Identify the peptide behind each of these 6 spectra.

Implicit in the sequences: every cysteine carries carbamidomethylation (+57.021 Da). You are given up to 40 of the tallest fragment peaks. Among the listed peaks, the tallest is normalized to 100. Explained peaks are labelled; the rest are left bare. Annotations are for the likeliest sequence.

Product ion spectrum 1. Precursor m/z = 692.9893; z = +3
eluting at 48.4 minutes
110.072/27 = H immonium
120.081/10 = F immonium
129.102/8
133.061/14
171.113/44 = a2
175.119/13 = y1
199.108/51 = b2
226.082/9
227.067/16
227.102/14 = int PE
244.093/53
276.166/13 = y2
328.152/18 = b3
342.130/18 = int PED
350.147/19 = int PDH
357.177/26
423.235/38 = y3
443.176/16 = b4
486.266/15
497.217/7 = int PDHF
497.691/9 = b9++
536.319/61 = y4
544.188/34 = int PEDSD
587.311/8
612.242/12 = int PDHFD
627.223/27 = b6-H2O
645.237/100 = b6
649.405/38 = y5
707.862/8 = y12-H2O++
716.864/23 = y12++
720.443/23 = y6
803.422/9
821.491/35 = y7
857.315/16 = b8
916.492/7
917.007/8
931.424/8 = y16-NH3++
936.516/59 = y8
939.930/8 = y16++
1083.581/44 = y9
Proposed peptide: TPEDSDPDHFDTAILFTR - 98%
Protein match: A disintegrin and metalloproteinase with thrombospondin motifs 4 (ADAMTS4, O75173); Residues: 301-318

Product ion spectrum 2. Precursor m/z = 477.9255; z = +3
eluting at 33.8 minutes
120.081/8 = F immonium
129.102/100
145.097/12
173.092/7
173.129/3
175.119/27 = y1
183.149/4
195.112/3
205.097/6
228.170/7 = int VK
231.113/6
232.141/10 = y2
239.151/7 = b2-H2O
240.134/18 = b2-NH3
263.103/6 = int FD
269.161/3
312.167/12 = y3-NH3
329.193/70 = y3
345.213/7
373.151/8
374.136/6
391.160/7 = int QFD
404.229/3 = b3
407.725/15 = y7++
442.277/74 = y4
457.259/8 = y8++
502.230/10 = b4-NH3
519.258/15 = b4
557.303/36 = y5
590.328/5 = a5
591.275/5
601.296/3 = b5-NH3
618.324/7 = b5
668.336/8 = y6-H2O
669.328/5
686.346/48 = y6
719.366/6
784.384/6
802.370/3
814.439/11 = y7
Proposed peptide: KQFDVKEDIPGR - 99%
Protein match: Mast cell carboxypeptidase A (CPA3, P15088); Residues: 102-113

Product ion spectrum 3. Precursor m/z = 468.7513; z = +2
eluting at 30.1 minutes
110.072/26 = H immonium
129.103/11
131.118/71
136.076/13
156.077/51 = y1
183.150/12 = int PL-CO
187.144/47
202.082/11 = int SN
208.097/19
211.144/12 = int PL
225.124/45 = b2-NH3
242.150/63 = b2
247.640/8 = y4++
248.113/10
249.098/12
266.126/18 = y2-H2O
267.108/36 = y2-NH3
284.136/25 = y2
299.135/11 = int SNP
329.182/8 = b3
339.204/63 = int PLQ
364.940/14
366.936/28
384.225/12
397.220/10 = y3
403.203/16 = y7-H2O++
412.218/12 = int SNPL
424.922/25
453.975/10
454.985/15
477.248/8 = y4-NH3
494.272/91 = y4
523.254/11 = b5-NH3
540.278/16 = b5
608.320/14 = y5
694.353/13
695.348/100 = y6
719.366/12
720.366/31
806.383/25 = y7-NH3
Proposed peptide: LQSNPLQH - 99%
Protein match: Probable arginine--tRNA ligase, mitochondrial (RARS2, Q5T160); Residues: 194-201

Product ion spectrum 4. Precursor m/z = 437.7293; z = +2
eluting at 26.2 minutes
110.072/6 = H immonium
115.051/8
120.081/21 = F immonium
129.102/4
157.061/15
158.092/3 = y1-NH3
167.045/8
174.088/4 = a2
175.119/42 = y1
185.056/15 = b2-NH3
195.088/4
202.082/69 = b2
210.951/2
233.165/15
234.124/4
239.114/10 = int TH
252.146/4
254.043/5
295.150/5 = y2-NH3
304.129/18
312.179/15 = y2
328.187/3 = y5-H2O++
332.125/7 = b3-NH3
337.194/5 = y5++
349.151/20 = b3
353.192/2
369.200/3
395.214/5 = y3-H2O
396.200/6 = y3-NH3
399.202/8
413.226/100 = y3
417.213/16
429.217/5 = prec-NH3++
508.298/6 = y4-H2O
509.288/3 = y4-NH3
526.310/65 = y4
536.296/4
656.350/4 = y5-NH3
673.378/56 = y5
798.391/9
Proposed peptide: SNFITHR - 99%
Protein match: Zinc finger and SCAN domain-containing protein 29 (ZSCAN29, Q8IWY8); Residues: 719-725

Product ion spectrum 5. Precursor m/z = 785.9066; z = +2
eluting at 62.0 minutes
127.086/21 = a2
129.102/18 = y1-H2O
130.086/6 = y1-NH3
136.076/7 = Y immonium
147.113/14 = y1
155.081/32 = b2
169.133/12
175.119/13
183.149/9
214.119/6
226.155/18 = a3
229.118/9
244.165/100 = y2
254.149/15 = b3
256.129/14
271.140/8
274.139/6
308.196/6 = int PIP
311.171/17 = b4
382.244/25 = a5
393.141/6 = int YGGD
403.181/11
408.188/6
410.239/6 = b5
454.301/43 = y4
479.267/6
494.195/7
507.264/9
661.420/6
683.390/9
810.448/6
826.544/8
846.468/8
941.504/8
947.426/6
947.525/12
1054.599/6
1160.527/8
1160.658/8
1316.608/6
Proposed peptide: GPVGVN(deam)VTYGGDPIPK - 90%
Protein match: Filamin-A (FLNA, P21333); Residues: 943-958

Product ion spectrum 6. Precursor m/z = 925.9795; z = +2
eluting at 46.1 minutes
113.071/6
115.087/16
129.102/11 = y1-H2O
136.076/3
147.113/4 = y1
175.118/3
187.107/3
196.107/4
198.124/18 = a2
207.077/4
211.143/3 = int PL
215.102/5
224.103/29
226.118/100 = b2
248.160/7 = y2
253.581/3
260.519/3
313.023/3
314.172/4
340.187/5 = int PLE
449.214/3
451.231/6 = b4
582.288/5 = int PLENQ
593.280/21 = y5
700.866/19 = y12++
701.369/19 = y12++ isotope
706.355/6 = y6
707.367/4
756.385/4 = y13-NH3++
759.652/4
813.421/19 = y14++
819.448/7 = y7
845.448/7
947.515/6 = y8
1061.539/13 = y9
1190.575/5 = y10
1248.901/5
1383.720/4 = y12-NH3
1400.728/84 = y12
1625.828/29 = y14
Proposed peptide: PQPQPLENQLLSEETK - 99%
Protein match: Gamma-aminobutyric acid receptor subunit epsilon (GABRE, P78334); Residues: 40-55

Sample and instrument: Biological source: Homo sapiens. Fragmented by HCD.